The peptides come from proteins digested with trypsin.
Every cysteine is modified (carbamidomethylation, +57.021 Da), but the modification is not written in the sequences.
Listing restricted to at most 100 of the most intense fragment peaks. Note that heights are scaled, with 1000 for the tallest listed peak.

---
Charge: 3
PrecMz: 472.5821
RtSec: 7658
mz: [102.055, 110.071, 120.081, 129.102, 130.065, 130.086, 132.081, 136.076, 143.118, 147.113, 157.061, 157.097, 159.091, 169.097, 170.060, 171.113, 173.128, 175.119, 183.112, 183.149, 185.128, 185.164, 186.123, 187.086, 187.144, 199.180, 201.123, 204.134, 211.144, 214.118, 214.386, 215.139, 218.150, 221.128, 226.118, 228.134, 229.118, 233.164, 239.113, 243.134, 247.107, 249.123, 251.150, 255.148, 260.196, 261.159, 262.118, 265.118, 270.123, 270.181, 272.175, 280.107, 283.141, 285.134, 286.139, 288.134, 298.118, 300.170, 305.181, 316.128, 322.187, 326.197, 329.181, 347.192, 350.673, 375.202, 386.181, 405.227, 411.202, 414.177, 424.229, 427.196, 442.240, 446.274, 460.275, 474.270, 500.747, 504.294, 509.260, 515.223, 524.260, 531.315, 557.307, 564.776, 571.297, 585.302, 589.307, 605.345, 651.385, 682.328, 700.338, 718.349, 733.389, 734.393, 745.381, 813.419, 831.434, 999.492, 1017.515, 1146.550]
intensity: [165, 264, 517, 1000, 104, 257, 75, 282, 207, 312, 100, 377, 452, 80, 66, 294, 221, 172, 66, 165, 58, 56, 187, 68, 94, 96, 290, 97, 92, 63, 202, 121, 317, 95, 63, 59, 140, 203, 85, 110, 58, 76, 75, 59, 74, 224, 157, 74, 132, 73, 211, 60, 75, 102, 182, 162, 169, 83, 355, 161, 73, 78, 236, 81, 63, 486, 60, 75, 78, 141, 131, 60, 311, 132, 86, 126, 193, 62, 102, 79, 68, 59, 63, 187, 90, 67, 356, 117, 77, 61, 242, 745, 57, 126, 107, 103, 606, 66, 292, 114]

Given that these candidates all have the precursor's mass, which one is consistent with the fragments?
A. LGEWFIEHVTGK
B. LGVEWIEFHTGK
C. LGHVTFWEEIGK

Chosen: B (LGVEWIEFHTGK).

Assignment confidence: 0.99
Peak identities: y1-H2O at 129.102, y6 at 718.349, y7 at 831.434, imm. F at 120.081, imm. W at 159.091, y5 at 589.307, y3 at 305.181, y1 at 147.113, y4 at 442.240, b2 at 171.113, y8 at 1017.515, imm. H at 110.071, y1-NH3 at 130.086, y6-H2O at 700.338, a2 at 143.118, y8-NH3^2 at 500.747, y2-H2O at 186.123, y9-H2O^2 at 564.776, GVE internal at 286.139, imm. E at 102.055, EFH internal at 414.177, y4-H2O at 424.229, y9 at 1146.550, y7-H2O at 813.419, y8^2 at 509.260, y2 at 204.134, y5-H2O at 571.297, EFHT internal at 515.223, b3 at 270.181, b5 at 585.302, a5 at 557.307, y6-H2O^2 at 350.673, FHT internal at 386.181